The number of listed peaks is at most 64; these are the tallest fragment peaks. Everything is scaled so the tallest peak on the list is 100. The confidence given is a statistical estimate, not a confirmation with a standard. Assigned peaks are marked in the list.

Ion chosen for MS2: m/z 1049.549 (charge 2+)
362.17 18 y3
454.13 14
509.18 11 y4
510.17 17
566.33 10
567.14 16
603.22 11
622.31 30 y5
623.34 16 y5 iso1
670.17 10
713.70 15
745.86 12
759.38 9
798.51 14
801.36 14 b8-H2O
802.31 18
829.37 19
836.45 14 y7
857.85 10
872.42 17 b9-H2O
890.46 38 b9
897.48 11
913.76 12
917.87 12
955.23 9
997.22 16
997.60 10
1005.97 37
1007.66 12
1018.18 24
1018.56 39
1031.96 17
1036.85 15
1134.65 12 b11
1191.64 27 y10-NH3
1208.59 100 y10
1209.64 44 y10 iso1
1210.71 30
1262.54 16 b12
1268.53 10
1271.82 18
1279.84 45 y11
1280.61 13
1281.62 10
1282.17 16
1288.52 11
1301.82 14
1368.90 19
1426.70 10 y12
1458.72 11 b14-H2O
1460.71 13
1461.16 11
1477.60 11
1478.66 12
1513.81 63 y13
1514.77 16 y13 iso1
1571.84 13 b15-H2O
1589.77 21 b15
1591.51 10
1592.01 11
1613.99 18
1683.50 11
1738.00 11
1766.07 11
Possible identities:
1) GDVITVSM(ox)APFQTILFQSK [very high, 99%]
Modified residues: oxidation on M8
Calculated mass: 2097.0816 Da
Intensity explained: 45%
Cleavages seen: 9 of 18
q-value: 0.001
Neutral mass: 2097.083 Da
Residues the ladder does not order: G1-V6, P10-F11, T13-I14, Q17-K19

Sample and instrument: The sample derives from Dyscophus guineti. Secretions in water, C8 Sep-Pak cleanup, lyophilised, urea/DTT lysis, reduction, alkylation, trypsin digest, C18 desalting; nano-LC C18 PepMap gradient on Ultimate 3000 with Q Exactive Orbitrap, label-free DDA. For digestion, trypsin was used. The data come from Q Exactive. MS2 resolution: low (0.5 m/z tolerance).